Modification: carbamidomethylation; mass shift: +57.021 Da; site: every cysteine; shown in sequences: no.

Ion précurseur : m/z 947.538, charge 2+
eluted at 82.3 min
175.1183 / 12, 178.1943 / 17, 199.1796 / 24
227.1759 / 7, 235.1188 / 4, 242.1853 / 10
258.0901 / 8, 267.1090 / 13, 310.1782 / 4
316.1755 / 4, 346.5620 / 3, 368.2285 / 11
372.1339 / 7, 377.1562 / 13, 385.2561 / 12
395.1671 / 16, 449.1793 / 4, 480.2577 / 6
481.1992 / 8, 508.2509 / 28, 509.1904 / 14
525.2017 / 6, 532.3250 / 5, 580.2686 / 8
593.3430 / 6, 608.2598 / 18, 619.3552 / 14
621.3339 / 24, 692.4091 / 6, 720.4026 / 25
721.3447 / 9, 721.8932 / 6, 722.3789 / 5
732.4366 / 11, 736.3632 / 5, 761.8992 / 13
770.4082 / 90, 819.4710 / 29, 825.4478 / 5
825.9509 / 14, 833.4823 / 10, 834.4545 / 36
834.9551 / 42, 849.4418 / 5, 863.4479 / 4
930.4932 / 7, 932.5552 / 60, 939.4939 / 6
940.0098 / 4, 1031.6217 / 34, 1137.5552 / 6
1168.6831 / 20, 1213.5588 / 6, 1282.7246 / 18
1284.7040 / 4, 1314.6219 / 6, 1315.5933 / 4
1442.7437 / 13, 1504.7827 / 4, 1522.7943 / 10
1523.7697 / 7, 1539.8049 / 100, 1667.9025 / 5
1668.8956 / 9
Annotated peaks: 175.12 y1; 199.18 a2; 227.18 b2; 242.19 internal IK; 258.09 internal PC; 368.23 y3-NH3; 372.13 internal PCN; 385.26 y3; 509.19 internal PCNH; 532.33 y4; 608.26 internal PCNHV; 619.36 y5; 721.34 internal PCNHVL; 732.44 y6; 761.90 y13-NH3++; 770.41 y13++; 819.47 y7; 825.45 y14-H2O++; 834.45 y14++; 834.96 y14++ 13C; 863.45 b7; 932.56 y8; 1031.62 y9; 1168.68 y10; 1282.72 y11; 1442.74 y12; 1522.79 y13-NH3; 1539.80 y13; 1667.90 y14; 1668.90 y14 13C
Top hit: IIKPCNHVLSLSFPIR
Posterior probability: 0.99
Molecular formula: C87H144N24O21S | Theoretical neutral mass: 1893.0659 Da | Bonds covered: 13 of 15 | Order not shown by the fragments: P14-I15

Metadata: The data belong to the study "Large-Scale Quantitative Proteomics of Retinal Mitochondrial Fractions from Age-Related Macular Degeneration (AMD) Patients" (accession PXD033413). The sample originates from Homo sapiens. Sample conditions: material: retinal pigment epithelium, organelle-enriched fraction; clinical group: no AMD (Minnesota Grading System stage 1). Digestion enzyme: trypsin. MS instrument: Orbitrap Fusion Lumos.